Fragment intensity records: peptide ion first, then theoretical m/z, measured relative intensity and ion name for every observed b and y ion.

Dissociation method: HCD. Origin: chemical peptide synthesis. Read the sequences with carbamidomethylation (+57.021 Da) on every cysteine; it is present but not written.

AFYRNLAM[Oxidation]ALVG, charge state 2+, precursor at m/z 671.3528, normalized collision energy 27
175.11/0.14 y2
219.11/0.02 b2
288.19/0.01 y3
418.72/0.05 b7²⁺
492.24/1.00 b8²⁺
527.76/0.82 b9²⁺
584.30/0.05 b10²⁺
765.40/0.04 b6
836.44/0.09 b7
983.48/0.07 b8
1054.51/0.42 b9
1167.60/0.25 b10

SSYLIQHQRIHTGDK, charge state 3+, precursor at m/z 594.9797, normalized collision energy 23
147.11/0.11 y1
175.07/0.23 b2
338.13/0.27 b3
413.73/0.03 y7²⁺
420.21/0.04 y4
451.22/0.18 b4
477.76/0.14 y8²⁺
546.29/0.30 y9²⁺
557.29/0.04 b9²⁺
564.30/0.07 b5
610.32/0.52 y10²⁺
613.84/0.04 b10²⁺
666.86/1.00 y11²⁺
670.35/0.01 y6
682.37/0.04 b11²⁺
723.40/0.86 y12²⁺
732.89/0.03 b12²⁺
761.40/0.03 b13²⁺
804.93/0.76 y13²⁺
818.91/0.27 b14²⁺
829.42/0.04 b7
848.45/0.08 y14²⁺

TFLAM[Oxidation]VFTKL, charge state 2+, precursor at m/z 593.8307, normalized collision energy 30
132.10/0.15 y1
249.12/1.00 b2
260.20/0.23 y2
361.24/0.19 y3
362.21/0.19 b3
508.31/0.19 y4
607.38/0.15 y5
679.35/0.09 b6
754.42/0.29 y6
825.45/0.59 y7
938.54/0.89 y8

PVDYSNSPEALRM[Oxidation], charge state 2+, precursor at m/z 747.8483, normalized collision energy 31
166.05/0.33 y1
197.13/0.48 b2
312.16/1.00 b3
322.15/0.11 y2
435.24/0.16 y3
475.22/0.23 b4
506.28/0.13 y4
562.25/0.52 b5
635.32/0.05 y5
665.33/0.08 b12²⁺
676.29/0.07 b6
732.37/0.61 y6
763.33/0.10 b7
819.40/0.34 y7
933.45/0.28 y8
1020.48/0.49 y9
1183.54/0.25 y10
1298.57/0.56 y11
1397.64/0.08 y12

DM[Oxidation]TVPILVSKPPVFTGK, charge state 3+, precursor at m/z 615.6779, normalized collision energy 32
147.11/0.07 y1
204.13/0.12 y2
263.07/0.55 b2
305.18/0.12 y3
324.69/0.01 y6²⁺
364.12/0.25 b3
373.22/0.20 y7²⁺
437.26/0.02 y8²⁺
452.25/0.10 y4
463.19/0.05 b4
480.78/0.03 y9²⁺
530.31/0.05 y10²⁺
551.32/0.01 y5
586.86/0.26 y11²⁺
599.33/0.02 b11²⁺
643.40/0.05 y12²⁺
648.37/0.11 y6
691.92/1.00 y13²⁺
741.46/0.11 y14²⁺
745.42/0.97 y7
786.41/0.01 b7
791.98/0.08 y15²⁺
873.52/0.10 y8
960.55/0.30 y9
1059.62/0.19 y10
1172.70/0.13 y11
1285.79/0.03 y12
1382.84/0.03 y13